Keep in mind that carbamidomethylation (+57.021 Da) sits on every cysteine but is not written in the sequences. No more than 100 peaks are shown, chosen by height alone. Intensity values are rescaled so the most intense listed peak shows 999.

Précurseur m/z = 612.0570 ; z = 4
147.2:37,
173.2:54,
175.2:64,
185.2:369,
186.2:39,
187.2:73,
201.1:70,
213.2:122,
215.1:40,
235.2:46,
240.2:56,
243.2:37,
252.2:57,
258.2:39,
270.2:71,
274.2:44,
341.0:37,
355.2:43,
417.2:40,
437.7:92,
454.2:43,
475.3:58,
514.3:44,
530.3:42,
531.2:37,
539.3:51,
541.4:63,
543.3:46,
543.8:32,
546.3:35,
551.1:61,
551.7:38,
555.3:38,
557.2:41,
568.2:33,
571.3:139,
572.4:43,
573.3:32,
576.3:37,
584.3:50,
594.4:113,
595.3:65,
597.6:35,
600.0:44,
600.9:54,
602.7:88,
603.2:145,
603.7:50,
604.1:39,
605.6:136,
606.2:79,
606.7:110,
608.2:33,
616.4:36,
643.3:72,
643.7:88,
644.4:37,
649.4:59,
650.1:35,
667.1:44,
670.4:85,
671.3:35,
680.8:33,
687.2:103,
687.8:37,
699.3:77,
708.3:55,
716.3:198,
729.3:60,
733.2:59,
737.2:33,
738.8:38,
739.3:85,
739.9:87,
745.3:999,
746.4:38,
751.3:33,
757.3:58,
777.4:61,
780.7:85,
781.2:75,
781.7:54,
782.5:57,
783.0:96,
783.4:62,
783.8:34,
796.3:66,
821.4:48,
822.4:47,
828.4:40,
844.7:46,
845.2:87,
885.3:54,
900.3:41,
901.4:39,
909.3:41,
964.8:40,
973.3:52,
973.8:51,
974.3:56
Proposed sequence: VLSSIEQKSNEEGSEEKGPE(me)VR (90%)
Modifications: methylation on E20
Elemental formula: C101H169N29O41
Bonds covered: 13 of 21
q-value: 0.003
Protein: 14-3-3 protein sigma (SFN, P31947)
Taxon: Homo sapiens
Measured neutral mass: 2444.199 Da
Order not fixed by the main ion series: I5-Q7, S9-E15
Explained peaks: 175.2 y1, 185.2 a2, 213.2 b2, 274.2 y2, 417.2 y3, 514.3 y4, 571.3 y5, 572.4 y5 iso1, 687.2 y18³⁺, 699.3 y6, 716.3 y19³⁺, 739.3 b7-H2O or y20-H2O³⁺, 745.3 b14²⁺ or y20³⁺, 757.3 b7, 780.7 y14²⁺, 783.0 y21³⁺, 828.4 y7, 845.2 y15²⁺

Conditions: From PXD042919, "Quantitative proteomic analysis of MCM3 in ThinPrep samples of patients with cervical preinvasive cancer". The sample was sourced from Homo sapiens. Sample conditions: material: cervical cytology cells (ThinPrep liquid-based sample); method: Orbitrap Fusion Lumos, DDA. Digest: trypsin. Fragment tolerance: 0.5 m/z.